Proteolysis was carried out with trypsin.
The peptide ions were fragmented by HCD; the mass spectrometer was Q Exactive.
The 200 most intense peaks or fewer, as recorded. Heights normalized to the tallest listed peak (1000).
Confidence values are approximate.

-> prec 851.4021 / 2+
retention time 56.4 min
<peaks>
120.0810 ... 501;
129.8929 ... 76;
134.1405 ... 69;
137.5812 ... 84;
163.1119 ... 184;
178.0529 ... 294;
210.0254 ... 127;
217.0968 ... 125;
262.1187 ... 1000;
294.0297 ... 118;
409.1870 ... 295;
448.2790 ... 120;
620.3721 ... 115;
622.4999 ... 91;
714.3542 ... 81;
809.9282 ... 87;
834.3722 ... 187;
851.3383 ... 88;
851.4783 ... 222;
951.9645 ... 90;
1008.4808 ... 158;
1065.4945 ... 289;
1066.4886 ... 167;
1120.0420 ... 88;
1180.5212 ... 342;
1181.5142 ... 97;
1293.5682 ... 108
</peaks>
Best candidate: FNFLDGPC[Carbamidomethyl]MTATLSK
Probability correct: 99%
Monoisotopic mass: 1700.7902 Da
Precursor mass error: -0.3 ppm
Explained intensity: 59%
Bonds covered: 7 of 14
Peak assignments:
448.2790 → y4
620.3721 → y6 +TA
1008.4808 → y9 +PC[Carbamidomethyl]M
1065.4945 → y10 +G
1180.5212 → y11 +D
262.1187 → b2 +FN
409.1870 → b3 +F
120.0810 → immonium F
1066.4886 → y10 iso1
1181.5142 → y11 iso1